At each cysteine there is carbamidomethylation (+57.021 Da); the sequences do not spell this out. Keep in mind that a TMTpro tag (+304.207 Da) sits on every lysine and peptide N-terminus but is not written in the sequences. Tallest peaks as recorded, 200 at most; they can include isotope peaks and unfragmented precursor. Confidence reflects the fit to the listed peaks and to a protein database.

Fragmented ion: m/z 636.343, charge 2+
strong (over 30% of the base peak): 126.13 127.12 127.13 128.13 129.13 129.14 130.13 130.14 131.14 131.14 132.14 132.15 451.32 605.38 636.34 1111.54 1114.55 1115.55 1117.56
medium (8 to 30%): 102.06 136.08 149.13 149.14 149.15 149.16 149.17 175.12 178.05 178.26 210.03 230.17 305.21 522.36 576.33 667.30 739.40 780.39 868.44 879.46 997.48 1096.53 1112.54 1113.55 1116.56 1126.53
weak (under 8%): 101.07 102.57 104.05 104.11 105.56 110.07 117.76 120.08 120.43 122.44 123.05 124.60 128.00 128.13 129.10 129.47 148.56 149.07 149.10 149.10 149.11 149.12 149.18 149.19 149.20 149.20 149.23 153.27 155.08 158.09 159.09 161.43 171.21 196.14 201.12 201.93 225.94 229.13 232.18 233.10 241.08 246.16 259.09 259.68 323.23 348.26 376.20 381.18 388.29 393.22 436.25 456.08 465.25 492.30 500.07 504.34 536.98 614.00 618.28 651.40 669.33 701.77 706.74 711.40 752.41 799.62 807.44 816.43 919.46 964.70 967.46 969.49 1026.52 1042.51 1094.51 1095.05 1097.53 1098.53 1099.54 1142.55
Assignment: CSDIVFAR (very strong)
PTMs: only the fixed ones; Molecular formula: C49[13C]7H91N13[15N]2O16S; Calculated monoisotopic mass: 1270.6664 Da; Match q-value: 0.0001
Fragment assignments: 131.14 reporter ion, 132.15 reporter ion, 131.14 reporter ion, 130.14 reporter ion, 129.14 reporter ion, 132.14 reporter ion, 127.12 reporter ion, 130.13 reporter ion, 128.13 reporter ion, 126.13 reporter ion, 129.13 reporter ion, 127.13 reporter ion, 605.38 y5, 667.30 b3, 780.39 b4, 175.12 y1, 879.46 b5, 305.21 tag ion, 120.08 Imm-F, 376.20 y3-NH3, 465.25 b1, 128.13 reporter ion, 229.13 y2-NH3, 393.22 y3, 1026.52 b6, 807.44 y7, 158.09 y1-NH3, 492.30 y4, 246.16 y2

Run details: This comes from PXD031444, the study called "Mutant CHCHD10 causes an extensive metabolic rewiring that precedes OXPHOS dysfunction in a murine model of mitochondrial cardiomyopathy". The sample derives from Mus musculus. Enzyme used for proteolysis: trypsin. MS2 spectra: HCD, acquired on Orbitrap Fusion Lumos.